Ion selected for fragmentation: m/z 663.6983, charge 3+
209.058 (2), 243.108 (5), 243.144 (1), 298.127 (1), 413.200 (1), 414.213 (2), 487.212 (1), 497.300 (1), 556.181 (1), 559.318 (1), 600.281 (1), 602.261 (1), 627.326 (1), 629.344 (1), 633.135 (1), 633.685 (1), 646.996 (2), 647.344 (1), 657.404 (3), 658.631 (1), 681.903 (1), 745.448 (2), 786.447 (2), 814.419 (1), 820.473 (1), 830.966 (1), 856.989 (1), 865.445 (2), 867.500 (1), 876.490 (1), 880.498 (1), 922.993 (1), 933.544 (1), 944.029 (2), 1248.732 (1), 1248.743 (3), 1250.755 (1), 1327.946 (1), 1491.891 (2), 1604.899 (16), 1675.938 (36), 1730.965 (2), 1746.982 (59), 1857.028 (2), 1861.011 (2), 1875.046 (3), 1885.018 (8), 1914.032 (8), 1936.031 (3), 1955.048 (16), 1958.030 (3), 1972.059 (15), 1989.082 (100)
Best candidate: NQAADQITK(+86.04)LYHLFLK
Chance of being right: 0.85
Competing matches: -
Precursor error: -0.0 ppm
Cleavages seen: 10 of 15
From protein: Succinate--CoA ligase [GDP-forming] subunit beta, mitochondrial (Suclg2, Q9Z2I8)
Neutral mass: 1988.073 Da
Stretches of unproven order: Q6-I7, T8-K9, H12-F14, L15-K16
Fragment matches: {"y5": 657.404, "y6 +Y": 820.473, "y7 +L": 933.544, "y9 +TK(+86.04)": 1248.732, "y11++ +QI": 745.448, "y12 +D": 1604.899, "y13 +A": 1675.938, "y13+++": 559.318, "y14 +A": 1746.982, "y15 +Q": 1875.046, "b2 +NQ": 243.108, "b14++": 865.445, "y15-H2O": 1857.028, "precursor": 1989.082, "int(LYH)": 414.213}

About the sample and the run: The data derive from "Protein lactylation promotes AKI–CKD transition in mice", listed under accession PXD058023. Sample species: Mus musculus. The sample: material: kidney. The digesting enzyme was trypsin. MS used: timsTOF Pro. The peak lists were processed by MaxQuant, which moves fragments of known charge to their 1+ m/z.